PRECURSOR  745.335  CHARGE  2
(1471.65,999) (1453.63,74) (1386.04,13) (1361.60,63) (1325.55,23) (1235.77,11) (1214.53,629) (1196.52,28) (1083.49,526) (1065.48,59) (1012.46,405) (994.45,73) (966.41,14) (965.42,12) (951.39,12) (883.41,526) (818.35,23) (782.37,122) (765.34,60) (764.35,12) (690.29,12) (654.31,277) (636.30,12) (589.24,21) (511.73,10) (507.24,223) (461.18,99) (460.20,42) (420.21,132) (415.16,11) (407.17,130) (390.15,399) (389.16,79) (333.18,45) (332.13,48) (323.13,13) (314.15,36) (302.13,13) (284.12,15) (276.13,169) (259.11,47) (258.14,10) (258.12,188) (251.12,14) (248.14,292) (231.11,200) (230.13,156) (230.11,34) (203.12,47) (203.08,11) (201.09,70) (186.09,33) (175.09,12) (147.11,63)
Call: QFMAETQFSSGEK
Chance of being right: 99%
Modifications: none
Formula: C64H96N16O23S
Monoisotopic mass: 1488.6555 Da
Backbone bonds with an ion: 11 of 12
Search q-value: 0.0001
Species: Mus musculus
Stretches of unproven order: G11-E12
Matched peaks: 147.11 [y1] | 333.18 [y3] | 420.21 [y4] | 507.24 [y5] | 654.31 [y6] | 782.37 [y7] | 883.41 [y8] | 1012.46 [y9] | 1083.49 [y10] | 1361.60 [y12] | 276.13 [b2] | 407.17 [b3] | 258.14 [y2-H2O] | 636.30 [y6-H2O] | 764.35 [y7-H2O] | 765.34 [y7-NH3] | 994.45 [y9-H2O] | 1065.48 [y10-H2O] | 258.12 [b2-H2O] | 259.11 [b2-NH3] | 389.16 [b3-H2O] | 390.15 [b3-NH3] | 460.20 [b4-H2O] | 461.18 [b4-NH3] | 589.24 [b5-H2O] | 690.29 [b6-H2O] | 818.35 [b7-H2O] | 965.42 [b8-H2O] | 966.41 [b8-NH3] | 1325.55 [b12-H2O] | 248.14 [a2] | 175.09 [internal MA-CO] | 201.09 [internal AE] | 203.08 [internal MA] | 230.11 [internal TQ] | 284.12 [internal AET-H2O] | 302.13 [internal AET] | 332.13 [internal MAE]

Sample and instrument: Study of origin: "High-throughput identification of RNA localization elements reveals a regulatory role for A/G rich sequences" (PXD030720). This one is from Mus musculus. Sample details: material: RNA pull-down eluate from differentiated neuronal cell lysate; extract: desthiobiotinylated RNA affinity purification. The proteins had been digested by trypsin. The experiment used Q Exactive HF as its mass spectrometer. Fragment m/z values are singly charged equivalents where a charge could be assigned, and as recorded otherwise.